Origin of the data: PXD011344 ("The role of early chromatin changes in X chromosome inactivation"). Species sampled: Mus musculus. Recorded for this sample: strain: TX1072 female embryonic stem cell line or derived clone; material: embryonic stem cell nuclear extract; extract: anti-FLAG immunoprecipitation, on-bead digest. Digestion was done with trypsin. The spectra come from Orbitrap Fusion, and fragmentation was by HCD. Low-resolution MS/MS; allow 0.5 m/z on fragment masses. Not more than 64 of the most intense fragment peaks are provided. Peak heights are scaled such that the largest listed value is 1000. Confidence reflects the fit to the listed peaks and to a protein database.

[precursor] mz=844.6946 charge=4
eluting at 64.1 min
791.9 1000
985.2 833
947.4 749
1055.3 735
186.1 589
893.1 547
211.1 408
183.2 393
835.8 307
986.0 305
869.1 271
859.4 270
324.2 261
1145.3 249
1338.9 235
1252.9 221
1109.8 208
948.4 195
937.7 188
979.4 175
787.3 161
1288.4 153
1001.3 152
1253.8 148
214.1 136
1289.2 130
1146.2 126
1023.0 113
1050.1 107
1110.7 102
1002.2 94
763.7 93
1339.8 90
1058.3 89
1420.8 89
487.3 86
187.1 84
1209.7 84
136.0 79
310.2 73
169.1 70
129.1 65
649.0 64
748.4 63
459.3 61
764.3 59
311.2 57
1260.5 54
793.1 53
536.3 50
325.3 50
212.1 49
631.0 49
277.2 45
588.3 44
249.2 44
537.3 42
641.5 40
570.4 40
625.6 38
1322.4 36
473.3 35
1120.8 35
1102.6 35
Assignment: NVPILYTASQACLQHPDVAAYKANRDLIYK
Est. probability: 0.99
Other candidates: none
Elemental formula: C152H239N41O44S
Monoisotopic mass: 3374.7445 Da
Precursor error: +1.4 ppm
Share of listed intensity explained: 55%
Bonds covered: 12 of 29
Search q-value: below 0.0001
Taxon: Mus musculus
Order not shown by the fragments: N1-V2, P3-Y6, S9-Q10, H15-Y21, K22-D26, Y29-K30
Assigned peaks:
y2 +YK 310.2
y4 +LI 536.3
y9 1120.8
y16++ 937.7
y16+++ 625.6
y17++ +Q 1001.3
y18++ +L 1058.3
y19++ +C 1109.8
y20++ +A 1145.3
y22++ +SQ 1252.9
y22+++ 835.8
y23++ +A 1288.4
y23+++ 859.4
y24++ +T 1338.9
y24+++ 893.1
y28+++ 1055.3
b2 +NV 214.1
y1-H2O 129.1
y9-H2O 1102.6
a2 186.1
y15++ or b16++ 869.1
y25+++ or b26+++ 947.4
y26+++ or b27+++ 985.2
imm Y 136.0